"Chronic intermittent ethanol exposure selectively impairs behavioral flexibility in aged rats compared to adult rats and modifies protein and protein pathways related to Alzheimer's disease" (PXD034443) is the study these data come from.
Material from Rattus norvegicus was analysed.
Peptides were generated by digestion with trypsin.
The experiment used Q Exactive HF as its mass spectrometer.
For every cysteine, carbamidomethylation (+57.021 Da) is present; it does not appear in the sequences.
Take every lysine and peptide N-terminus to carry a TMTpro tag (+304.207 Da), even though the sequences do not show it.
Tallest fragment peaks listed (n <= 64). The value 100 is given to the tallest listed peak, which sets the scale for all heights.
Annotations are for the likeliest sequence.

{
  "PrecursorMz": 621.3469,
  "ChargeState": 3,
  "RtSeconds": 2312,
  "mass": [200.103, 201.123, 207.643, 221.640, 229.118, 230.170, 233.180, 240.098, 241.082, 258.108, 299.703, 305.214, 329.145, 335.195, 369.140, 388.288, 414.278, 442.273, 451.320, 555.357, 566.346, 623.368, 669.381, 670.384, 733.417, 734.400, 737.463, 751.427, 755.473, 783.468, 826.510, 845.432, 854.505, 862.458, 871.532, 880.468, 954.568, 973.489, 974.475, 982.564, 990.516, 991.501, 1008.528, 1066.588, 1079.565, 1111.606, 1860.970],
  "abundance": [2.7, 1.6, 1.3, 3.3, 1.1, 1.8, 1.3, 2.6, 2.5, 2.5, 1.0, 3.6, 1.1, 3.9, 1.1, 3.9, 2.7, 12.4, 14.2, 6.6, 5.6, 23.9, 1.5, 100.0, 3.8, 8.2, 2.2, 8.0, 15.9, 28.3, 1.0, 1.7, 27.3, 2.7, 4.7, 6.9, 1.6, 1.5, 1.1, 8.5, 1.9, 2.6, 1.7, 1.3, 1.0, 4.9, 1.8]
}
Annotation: 451.320 [y1], 566.346 [y2], 623.368 [y3], 751.427 [y4], 880.468 [y5], 1008.528 [y6], 1079.565 [y7], 442.273 [b1], 221.640 [b1++], 555.357 [b2], 670.384 [b3], 783.468 [b4], 854.505 [b5], 982.564 [b6], 1111.606 [b7], 733.417 [y4-H2O], 734.400 [y4-NH3], 862.458 [y5-H2O], 990.516 [y6-H2O], 991.501 [y6-NH3], 414.278 [a1], 755.473 [a4], 826.510 [a5], 954.568 [a6], 200.103 [internal AQ], 201.123 [internal LD-CO], 229.118 [internal LD], 240.098 [internal QE-H2O], 258.108 [internal QE], 329.145 [internal AQE], 305.214 [whole tag]
First choice: HLDIAQEQGDK
Match confidence: very strong, 99%
PTMs: only the fixed ones; Chemical formula: C68[13C]14H134N18[15N]4O26; Precursor error: -0.1 ppm; Intensity explained: 90%; Bonds covered: 10 of 10; Protein's organism: Rattus norvegicus; Observed mass: 1861.019 Da; Stretches of unproven order: none